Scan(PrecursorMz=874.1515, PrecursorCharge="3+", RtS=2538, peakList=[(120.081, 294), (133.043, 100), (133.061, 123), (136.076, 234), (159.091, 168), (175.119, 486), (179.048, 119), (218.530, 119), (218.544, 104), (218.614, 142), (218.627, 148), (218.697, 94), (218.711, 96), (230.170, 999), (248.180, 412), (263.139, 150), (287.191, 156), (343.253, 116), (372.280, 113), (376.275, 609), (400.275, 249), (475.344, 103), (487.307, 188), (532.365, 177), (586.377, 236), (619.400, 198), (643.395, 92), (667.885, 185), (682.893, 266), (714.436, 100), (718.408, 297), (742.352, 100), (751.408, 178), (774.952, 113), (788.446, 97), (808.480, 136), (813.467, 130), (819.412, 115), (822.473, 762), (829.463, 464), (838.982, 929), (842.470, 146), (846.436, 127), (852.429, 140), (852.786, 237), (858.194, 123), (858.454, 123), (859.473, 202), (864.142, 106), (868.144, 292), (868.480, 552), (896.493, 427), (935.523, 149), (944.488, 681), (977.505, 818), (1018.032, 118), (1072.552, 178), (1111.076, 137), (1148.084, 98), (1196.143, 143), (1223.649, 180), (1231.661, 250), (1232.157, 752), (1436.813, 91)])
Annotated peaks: 230.170 -> intact tag, 838.982 -> y13^2, 977.505 -> y9, 822.473 -> b12^2, 944.488 -> b8, 868.480 -> precursor-NH3^3, 175.119 -> y1, 829.463 -> b7, 896.493 -> y14^2, 718.408 -> y11^2, 120.081 -> Imm-F, 868.144 -> precursor-H2O^3, 400.275 -> b2, 586.377 -> b4, 487.307 -> b3, 667.885 -> y10^2, 1072.552 -> b9, 751.408 -> y7, 287.191 -> b1, 935.523 -> b14^2, 1111.076 -> y19^2, 813.467 -> b12-H2O^2, 1018.032 -> y17^2, 372.280 -> a2, 774.952 -> y12^2, 714.436 -> b6, 643.395 -> b5
Top candidate: [TMT6plex]-GLSVGADDQITK[TMT6plex]PEFASLASR [near certain]
PTMs: a TMT 6/10/11-plex tag on the N-terminus and a TMT 6/10/11-plex tag on K12
Matched intensity: 58%
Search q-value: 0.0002
Source protein: Chemotaxis protein CheV (DQK91_09895, A0A6P1ZGT1)
Measured neutral mass: 2619.433 Da

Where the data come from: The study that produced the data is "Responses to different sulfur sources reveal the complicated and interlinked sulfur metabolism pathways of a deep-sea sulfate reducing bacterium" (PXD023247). The biological material was derived from Oceanidesulfovibrio marinus. Cleaved with trypsin. Instrument: Q Exactive Plus (fragmentation by HCD).